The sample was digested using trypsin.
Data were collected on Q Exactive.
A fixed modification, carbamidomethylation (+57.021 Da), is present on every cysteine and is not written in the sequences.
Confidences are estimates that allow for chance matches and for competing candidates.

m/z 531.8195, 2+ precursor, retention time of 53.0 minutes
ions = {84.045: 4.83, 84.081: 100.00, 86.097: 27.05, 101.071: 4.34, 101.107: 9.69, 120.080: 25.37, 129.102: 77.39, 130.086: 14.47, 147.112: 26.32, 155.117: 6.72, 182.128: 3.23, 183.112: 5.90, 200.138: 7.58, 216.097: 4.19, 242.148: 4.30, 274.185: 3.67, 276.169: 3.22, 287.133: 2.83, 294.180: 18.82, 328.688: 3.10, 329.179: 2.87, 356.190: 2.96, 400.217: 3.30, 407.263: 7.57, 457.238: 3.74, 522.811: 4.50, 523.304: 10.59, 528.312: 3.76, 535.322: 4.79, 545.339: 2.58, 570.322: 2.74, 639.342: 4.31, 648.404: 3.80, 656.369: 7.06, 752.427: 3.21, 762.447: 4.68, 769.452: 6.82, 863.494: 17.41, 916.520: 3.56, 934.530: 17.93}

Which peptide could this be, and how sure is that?
KATNLQLFK
Confidence: 0.99
Also possible: none found

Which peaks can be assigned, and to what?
{"imm. K-NH3": 84.08, "y1-H2O": 129.10, "imm. L/I": 86.10, "y1": 147.11, "imm. F": 120.08, "y2": 294.18, "y8": 934.53, "y7": 863.49, "y1-NH3": 130.09, "precursor-NH3^2": 523.30, "a1": 101.11, "b2": 200.14, "y3": 407.26, "b6": 656.37, "b7": 769.45, "b2-NH3": 183.11, "imm. Q-NH3": 84.05, "y4": 535.32, "y6": 762.45, "precursor-H2O^2": 522.81, "imm. Q": 101.07, "b6-NH3": 639.34, "internal-LQ": 242.15, "internal-TN": 216.10, "y5": 648.40, "b5": 528.31, "internal-TNLQ": 457.24, "b8": 916.52, "internal-ATNL": 400.22, "b2-H2O": 182.13, "y2-H2O": 276.17, "b7-NH3": 752.43, "b6^2": 328.69, "internal-NLQ": 356.19, "internal-TNL": 329.18, "internal-ATN": 287.13}

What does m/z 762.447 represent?
m/z 762.447 = y6; the last 6 residues (NLQLFK), charge 1+.